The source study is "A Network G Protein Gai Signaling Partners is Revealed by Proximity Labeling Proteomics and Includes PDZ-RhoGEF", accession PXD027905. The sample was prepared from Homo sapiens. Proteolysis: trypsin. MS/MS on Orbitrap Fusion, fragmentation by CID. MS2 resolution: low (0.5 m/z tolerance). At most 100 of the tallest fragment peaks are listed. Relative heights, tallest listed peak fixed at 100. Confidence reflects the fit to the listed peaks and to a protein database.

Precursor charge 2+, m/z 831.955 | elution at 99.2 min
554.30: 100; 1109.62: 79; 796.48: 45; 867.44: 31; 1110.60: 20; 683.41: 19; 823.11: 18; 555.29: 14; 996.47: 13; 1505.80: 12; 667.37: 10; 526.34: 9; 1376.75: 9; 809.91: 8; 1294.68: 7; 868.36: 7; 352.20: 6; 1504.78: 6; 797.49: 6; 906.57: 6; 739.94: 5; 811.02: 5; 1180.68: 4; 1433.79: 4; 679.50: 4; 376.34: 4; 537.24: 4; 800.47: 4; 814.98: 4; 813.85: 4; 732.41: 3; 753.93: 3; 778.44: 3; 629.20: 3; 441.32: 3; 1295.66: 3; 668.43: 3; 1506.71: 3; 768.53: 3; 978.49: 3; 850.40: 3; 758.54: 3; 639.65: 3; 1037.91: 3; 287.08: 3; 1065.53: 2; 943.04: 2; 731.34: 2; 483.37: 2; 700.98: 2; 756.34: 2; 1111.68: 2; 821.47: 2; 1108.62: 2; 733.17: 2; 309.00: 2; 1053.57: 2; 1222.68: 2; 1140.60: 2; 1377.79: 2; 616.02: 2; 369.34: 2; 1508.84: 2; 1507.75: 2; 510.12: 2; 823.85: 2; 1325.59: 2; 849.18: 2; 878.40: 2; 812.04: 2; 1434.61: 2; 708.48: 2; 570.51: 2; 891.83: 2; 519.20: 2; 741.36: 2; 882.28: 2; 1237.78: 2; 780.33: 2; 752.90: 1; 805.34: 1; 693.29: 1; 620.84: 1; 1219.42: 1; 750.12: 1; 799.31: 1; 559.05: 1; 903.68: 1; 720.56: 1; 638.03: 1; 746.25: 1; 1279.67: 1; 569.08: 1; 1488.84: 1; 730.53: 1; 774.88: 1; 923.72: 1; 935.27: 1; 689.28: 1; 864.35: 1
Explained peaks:
m/z 554.30: y6
m/z 1109.62: y11 or b9
m/z 796.48: b6
m/z 867.44: y9
m/z 823.11: prec-H2O++
m/z 555.29: y6 isotope
m/z 996.47: y10
m/z 667.37: b5
m/z 526.34: a4
m/z 1376.75: y14
m/z 1294.68: b12
m/z 868.36: y9 isotope
m/z 352.20: y3-NH3
m/z 797.49: b6 isotope
m/z 1180.68: b10
m/z 537.24: y6-NH3
m/z 778.44: b6-H2O
m/z 441.32: b3
m/z 1295.66: b12 isotope
m/z 668.43: b5 isotope
m/z 768.53: a6
m/z 978.49: y10-H2O
m/z 850.40: y9-NH3
m/z 287.08: b1
m/z 483.37: y5
m/z 1222.68: y12
m/z 1377.79: y14 isotope
Leading candidate: [TMT6plex]-GPGLLEPTDAGGPPR - 99%
Molecular formula: C70[13C]4H120N19[15N]O23
Calculated monoisotopic mass: 1661.8940 Da
Explained intensity: 65%
Bonds covered: 7 of 14
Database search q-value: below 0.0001
Protein match: Scavenger receptor class F member 2 (SCARF2, Q96GP6)
Location: 752-766
Residues the ladder does not order: P2-G3, P7-D9, P13-R15